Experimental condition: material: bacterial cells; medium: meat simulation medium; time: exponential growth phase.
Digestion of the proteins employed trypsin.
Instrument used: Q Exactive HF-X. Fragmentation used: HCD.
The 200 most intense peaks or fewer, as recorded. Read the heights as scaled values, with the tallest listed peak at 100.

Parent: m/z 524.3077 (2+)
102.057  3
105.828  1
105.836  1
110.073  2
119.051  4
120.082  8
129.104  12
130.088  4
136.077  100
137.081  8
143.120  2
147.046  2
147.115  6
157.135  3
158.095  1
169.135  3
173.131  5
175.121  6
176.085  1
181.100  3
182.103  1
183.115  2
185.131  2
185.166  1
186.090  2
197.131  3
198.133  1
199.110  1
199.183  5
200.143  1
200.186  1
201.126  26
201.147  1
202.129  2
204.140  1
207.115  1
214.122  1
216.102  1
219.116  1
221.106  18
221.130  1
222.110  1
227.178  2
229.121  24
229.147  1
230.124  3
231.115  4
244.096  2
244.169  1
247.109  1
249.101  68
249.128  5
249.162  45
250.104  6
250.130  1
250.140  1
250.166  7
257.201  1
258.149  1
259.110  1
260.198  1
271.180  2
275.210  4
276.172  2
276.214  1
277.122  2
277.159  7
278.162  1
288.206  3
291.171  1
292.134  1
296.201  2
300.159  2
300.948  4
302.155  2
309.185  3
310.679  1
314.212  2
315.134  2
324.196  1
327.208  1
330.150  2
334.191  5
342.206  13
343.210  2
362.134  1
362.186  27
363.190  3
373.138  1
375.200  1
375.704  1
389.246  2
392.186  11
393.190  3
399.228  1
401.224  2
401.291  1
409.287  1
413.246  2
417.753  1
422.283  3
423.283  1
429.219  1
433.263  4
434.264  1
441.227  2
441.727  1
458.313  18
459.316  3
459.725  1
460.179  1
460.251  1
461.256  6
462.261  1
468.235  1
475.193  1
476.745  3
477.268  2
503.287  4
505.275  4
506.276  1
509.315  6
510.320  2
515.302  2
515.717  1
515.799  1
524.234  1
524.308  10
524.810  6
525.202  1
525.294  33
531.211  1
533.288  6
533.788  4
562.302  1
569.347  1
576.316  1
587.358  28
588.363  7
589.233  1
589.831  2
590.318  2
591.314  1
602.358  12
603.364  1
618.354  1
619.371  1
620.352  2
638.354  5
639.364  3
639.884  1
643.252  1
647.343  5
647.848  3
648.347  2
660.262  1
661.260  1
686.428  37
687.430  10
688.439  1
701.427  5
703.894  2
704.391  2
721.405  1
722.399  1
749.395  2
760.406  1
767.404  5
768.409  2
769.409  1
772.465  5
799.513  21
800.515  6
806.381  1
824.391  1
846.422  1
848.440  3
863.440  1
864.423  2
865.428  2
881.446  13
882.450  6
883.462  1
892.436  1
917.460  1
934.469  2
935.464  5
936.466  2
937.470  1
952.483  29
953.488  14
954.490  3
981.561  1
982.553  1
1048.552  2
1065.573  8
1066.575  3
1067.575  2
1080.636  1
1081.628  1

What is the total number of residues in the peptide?
Residue count: 9.

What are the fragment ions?
175.121 [y1 +R]; 288.206 [y2 +I]; 401.291 [y3 +L]; 458.313 [y4 +G]; 587.358 [y5 +E]; 686.428 [y6 +V]; 799.513 [y7 +I]; 249.101 [b2 +[Gln->pyro-Glu]-QH]; 362.186 [b3 +I]; 461.256 [b4 +V]; 760.406 [b7 +EGL]; 158.095 [y1-NH3]; 271.180 [y2-NH3]; 569.347 [y5-H2O]; 221.106 [a2]; 334.191 [a3]; 433.263 [a4]; 515.302 [prec-H2O++]; 524.308 [prec++]; 300.159 [EGL internal]; 324.196 [IVE-H2O internal]; 342.206 [IVE internal]; 399.228 [IVEG internal]; 413.246 [EGLI internal]; 102.057 [imm. E]; 110.073 [imm. H]; 222.110 [a2 M+1]; 250.104 [b2 M+1]; 343.210 [IVE internal M+1]; 363.190 [b3 M+1]; 434.264 [a4 M+1]; 459.316 [y4 M+1]; 462.261 [b4 M+1]; 515.799 [prec-H2O++ M+1]; 524.810 [prec++ M+1]; 588.363 [y5 M+1]; 687.430 [y6 M+1]; 688.439 [y6 M+2]; 800.515 [y7 M+1]

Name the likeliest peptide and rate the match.
[Gln->pyro-Glu]-QHIVEGLIR
Conf.: 99%
Probable co-eluting peptide: YLDLIANEESFKK, charge 3, m/z 523.95; its peaks: 147.115 [y1]; 275.210 [y2]; 277.159 [b2]; 392.186 [b3]; 422.283 [y3]; 505.275 [b4]; 509.315 [y4]; 618.354 [b5]; 638.354 [y5]; 767.404 [y6]; 881.446 [y7]; 952.483 [y8]; 1065.573 [y9]